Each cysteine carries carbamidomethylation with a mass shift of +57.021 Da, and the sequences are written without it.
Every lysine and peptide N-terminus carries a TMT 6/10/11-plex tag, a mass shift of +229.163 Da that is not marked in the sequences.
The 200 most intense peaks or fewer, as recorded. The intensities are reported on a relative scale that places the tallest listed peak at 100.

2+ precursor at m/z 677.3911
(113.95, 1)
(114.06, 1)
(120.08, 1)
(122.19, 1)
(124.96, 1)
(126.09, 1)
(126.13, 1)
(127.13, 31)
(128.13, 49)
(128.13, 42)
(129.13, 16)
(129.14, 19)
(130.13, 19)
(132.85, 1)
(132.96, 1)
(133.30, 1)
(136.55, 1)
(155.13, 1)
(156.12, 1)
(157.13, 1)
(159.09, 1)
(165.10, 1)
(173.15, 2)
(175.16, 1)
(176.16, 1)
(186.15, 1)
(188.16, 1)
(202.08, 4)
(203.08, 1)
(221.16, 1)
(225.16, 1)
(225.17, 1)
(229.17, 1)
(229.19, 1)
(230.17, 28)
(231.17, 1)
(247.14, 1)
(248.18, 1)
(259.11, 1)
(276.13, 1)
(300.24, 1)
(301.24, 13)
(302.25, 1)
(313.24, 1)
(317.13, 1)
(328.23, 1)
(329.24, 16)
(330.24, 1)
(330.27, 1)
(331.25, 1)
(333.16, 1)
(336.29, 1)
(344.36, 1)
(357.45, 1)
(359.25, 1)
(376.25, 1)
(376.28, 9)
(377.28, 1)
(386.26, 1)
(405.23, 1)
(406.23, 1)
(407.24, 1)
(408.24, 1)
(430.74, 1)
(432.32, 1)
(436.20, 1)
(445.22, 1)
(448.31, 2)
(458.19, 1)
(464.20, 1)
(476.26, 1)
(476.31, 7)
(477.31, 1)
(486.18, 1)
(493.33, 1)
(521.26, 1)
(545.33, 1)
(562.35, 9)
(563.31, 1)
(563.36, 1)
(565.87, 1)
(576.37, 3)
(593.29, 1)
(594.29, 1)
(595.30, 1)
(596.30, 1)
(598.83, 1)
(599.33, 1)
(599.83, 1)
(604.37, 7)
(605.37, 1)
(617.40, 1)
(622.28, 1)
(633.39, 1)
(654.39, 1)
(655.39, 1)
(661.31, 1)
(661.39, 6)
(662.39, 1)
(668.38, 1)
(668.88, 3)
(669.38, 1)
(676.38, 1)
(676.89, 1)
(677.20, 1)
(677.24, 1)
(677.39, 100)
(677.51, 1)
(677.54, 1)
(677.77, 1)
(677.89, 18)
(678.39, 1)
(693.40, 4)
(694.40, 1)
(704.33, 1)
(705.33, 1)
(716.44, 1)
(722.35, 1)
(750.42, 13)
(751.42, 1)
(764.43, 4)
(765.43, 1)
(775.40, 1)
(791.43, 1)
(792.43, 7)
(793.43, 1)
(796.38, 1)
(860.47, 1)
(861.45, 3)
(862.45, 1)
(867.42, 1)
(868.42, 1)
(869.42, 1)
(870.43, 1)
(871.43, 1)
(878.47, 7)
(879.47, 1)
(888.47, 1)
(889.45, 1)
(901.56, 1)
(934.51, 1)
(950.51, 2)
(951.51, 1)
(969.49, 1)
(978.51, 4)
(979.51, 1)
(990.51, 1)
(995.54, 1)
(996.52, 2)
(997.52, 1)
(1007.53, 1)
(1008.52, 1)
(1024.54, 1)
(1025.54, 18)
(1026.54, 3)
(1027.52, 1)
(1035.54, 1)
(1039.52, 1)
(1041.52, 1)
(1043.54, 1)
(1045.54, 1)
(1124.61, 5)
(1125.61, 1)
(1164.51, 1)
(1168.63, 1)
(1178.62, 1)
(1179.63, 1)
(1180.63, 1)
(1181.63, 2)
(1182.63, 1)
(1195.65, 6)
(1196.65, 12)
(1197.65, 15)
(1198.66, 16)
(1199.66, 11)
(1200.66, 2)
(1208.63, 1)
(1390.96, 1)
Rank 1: VFQGMWK, probability 99%
PTMs: only the fixed ones | Calculated mass: 1352.7681 Da | Mass error: -0.3 ppm | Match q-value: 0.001 | Observed mass: 1352.768 Da | Stretches of unproven order: none
Assignments: 120.08 -> imm(F), 126.13 -> reporter ion, 127.13 -> reporter ion, 128.13 -> reporter ion, 128.13 -> reporter ion, 129.13 -> reporter ion, 129.14 -> reporter ion, 130.13 -> reporter ion, 159.09 -> imm(W), 230.17 -> cleaved tag, 231.17 -> cleaved tag isotope, 276.13 -> FQ internal, 301.24 -> a1, 302.25 -> a1 isotope, 317.13 -> QGM internal, 329.24 -> b1, 330.24 -> b1 isotope, 333.16 -> FQG internal, 359.25 -> y1-NH3, 376.28 -> y1, 377.28 -> y1 isotope, 448.31 -> a2, 464.20 -> FQGM internal, 476.31 -> b2, 477.31 -> b2 isotope, 545.33 -> y2-NH3, 562.35 -> y2, 563.36 -> y2 isotope, 576.37 -> a3, 604.37 -> b3, 605.37 -> b3 isotope, 633.39 -> a4, 661.39 -> b4, 662.39 -> b4 isotope, 668.38 -> prec-H2O++, 668.88 -> prec-NH3++, 669.38 -> prec-NH3++ isotope, 677.39 -> prec++, 693.40 -> y3, 694.40 -> y3 isotope, 750.42 -> y4, 751.42 -> y4 isotope, 764.43 -> a5, 765.43 -> a5 isotope, 775.40 -> b5-NH3, 792.43 -> b5, 793.43 -> b5 isotope, 861.45 -> y5-NH3, 862.45 -> y5-NH3 isotope, 878.47 -> y5, 879.47 -> y5 isotope, 950.51 -> a6, 951.51 -> a6 isotope, 978.51 -> b6, 979.51 -> b6 isotope, 1008.52 -> y6-NH3, 1025.54 -> y6, 1026.54 -> y6 isotope

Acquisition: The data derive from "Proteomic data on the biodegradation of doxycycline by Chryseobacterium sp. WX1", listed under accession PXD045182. Organism: Chryseobacterium sp. P567. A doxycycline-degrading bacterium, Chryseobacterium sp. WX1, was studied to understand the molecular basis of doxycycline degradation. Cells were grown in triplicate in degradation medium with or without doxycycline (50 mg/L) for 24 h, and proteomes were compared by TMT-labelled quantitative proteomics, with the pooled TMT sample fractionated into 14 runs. Sample conditions: strain: WX1; material: cells; time: 24 h; medium: doxycycline degradation medium. Digest: trypsin. These are HCD spectra acquired on Orbitrap Exploris 480.